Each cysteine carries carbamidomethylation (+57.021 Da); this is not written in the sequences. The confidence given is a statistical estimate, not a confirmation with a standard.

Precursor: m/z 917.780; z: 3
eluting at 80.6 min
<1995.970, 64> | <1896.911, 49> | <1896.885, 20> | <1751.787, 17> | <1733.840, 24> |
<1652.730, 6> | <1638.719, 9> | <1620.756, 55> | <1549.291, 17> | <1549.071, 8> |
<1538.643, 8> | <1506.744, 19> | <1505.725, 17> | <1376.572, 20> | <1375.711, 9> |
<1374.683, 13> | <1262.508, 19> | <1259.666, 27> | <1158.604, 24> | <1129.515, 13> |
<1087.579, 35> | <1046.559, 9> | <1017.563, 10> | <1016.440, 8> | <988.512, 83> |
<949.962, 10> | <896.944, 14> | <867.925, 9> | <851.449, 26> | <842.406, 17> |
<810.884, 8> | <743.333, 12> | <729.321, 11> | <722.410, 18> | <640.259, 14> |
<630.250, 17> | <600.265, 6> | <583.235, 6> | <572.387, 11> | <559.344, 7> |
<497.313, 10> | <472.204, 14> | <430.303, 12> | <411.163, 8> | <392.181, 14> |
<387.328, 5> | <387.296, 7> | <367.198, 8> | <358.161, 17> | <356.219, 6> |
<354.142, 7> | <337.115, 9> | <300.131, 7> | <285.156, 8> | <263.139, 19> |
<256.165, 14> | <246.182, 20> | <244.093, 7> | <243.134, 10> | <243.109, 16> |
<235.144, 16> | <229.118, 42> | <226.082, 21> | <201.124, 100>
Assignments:
a(2): 201.124
y(8): 988.512
y(17): 1995.970
y(14): 1620.756
y(16): 1896.911
b(2): 229.118
y(9): 1087.579
y(11): 1259.666
y(7): 851.449
y(15): 1733.840
y(10): 1158.604
internal EN-H2O: 226.082
y(2): 246.182
internal VY: 263.139
y(6): 722.410
b(3): 358.161
y(13): 1505.725
internal VY-CO: 235.144
internal NQ: 243.109
b(6)-NH3: 640.259
internal YLD: 392.181
internal GVV: 256.165
b(4): 472.204
y(12): 1374.683
y(4): 430.303
internal LE: 243.134
y(14)^2+: 810.884
internal QGV: 285.156
internal EN: 244.093
y(5): 559.344
internal NQG: 300.131
b(5): 600.265
b(5)-NH3: 583.235
Suggested sequence: DLENQGVVYLDMDTAVHEYEAIVK
P(correct): 0.99
Runners-up: none
Modifications: none | Calculated monoisotopic mass: 2750.3109 Da | Matched intensity: 70% | Bonds covered: 19 of 23 | Observed mass: 2750.318 Da | Cleavage: one end was not made by the enzyme | Order taken from the database: D1-L2, G6-V7, A21-I22, V23-K24

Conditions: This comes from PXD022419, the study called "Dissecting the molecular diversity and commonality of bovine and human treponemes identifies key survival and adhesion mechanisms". The sample: organism: Treponema phagedenis; material: cell pellet. Cleavage enzyme: trypsin. Data were collected on Q Exactive.